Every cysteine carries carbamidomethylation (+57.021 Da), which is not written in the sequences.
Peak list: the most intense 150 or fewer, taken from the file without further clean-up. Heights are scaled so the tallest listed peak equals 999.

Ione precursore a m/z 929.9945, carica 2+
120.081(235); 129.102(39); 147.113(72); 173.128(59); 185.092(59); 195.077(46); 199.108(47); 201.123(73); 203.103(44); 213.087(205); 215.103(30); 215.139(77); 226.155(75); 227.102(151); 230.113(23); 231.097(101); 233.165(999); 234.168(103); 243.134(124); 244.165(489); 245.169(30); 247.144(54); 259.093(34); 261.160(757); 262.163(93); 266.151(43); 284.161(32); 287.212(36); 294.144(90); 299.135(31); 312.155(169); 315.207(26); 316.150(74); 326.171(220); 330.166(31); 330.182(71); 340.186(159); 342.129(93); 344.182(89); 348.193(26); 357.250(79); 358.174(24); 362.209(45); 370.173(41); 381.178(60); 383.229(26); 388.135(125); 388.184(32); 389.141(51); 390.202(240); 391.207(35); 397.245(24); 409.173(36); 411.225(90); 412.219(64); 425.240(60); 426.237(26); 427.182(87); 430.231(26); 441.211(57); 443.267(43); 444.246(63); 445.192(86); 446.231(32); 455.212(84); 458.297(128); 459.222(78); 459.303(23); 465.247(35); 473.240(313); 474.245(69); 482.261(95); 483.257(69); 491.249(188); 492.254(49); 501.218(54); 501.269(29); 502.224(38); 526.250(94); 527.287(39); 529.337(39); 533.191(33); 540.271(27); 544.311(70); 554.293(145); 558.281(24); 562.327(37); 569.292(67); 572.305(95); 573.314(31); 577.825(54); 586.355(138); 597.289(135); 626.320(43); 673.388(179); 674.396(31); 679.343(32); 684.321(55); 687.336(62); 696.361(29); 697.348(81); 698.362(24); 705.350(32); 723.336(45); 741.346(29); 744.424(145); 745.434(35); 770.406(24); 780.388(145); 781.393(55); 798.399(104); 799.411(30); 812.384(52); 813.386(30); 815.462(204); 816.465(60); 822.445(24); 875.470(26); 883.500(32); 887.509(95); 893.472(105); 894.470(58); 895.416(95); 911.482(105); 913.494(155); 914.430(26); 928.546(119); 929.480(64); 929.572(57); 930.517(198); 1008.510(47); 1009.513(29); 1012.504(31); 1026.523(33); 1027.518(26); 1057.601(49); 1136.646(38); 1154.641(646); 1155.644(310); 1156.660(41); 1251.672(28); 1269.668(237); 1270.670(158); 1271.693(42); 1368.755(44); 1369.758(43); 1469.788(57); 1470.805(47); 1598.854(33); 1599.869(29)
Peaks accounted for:
m/z 120.081: immonium F
m/z 129.102: y(1)-18
m/z 147.113: y(1)
m/z 173.128: TV-28 internal
m/z 185.092: DP-28 internal
m/z 199.108: PE-28 internal
m/z 201.123: TV internal
m/z 203.103: ET-28 internal
m/z 213.087: DP internal
m/z 215.103: VD internal
m/z 215.139: TL internal
m/z 226.155: y(2)-18
m/z 227.102: PE internal
m/z 230.113: AAS internal
m/z 231.097: ET internal
m/z 233.165: a(2)
m/z 234.168: a(2) isotope
m/z 243.134: LE internal
m/z 244.165: y(2)
m/z 245.169: y(2) isotope
m/z 261.160: b(2)
m/z 262.163: b(2) isotope
m/z 312.155: VDP internal
m/z 316.150: TVD internal
m/z 326.171: LET-18 internal
m/z 330.166: ETV internal
m/z 340.186: PEL internal
m/z 342.129: DPE internal
m/z 344.182: LET internal
m/z 357.250: y(3)
m/z 362.209: a(3)
m/z 383.229: ATLP internal
m/z 390.202: b(3)
m/z 391.207: b(3) isotope
m/z 411.225: PELA internal
m/z 445.192: ETVD internal
m/z 455.212: DPEL internal
m/z 458.297: y(4)
m/z 459.303: y(4) isotope
m/z 473.240: b(4)-18
m/z 474.245: b(4)-18 isotope
m/z 482.261: PELAA internal
m/z 491.249: b(4)
m/z 492.254: b(4) isotope
m/z 529.337: y(5)
m/z 569.292: PELAAS internal
m/z 572.305: b(5)-18
m/z 573.314: b(5)-18 isotope
m/z 577.825: y(12)^2+
m/z 586.355: y(6)
m/z 673.388: y(7)
m/z 674.396: y(7) isotope
m/z 687.336: b(6)-18
m/z 705.350: b(6)
m/z 744.424: y(8)
m/z 745.434: y(8) isotope
m/z 815.462: y(9)
m/z 816.465: y(9) isotope
m/z 1026.523: b(9)-18
m/z 1027.518: b(9)-18 isotope
m/z 1154.641: y(12)
m/z 1155.644: y(12) isotope
m/z 1269.668: y(13)
m/z 1270.670: y(13) isotope
m/z 1469.788: y(15)
Candidate: FLETVDPELAASGATLPK (prob. 99%)
Modifications: none
Molecular formula: C84H135N19O28
Species: Homo sapiens

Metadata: The specimen is from Homo sapiens. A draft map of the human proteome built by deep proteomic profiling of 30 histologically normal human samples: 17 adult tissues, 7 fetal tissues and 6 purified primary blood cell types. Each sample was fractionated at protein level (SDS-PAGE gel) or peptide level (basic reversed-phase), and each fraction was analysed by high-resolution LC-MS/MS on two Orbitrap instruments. Sample details: clinical group: histologically normal; time: adult; material: monocytes; extract: basic reversed-phase peptide fractionation; method: basic reversed-phase fractionation, LTQ Orbitrap Elite; fraction: 26. Fragmentation was done with HCD.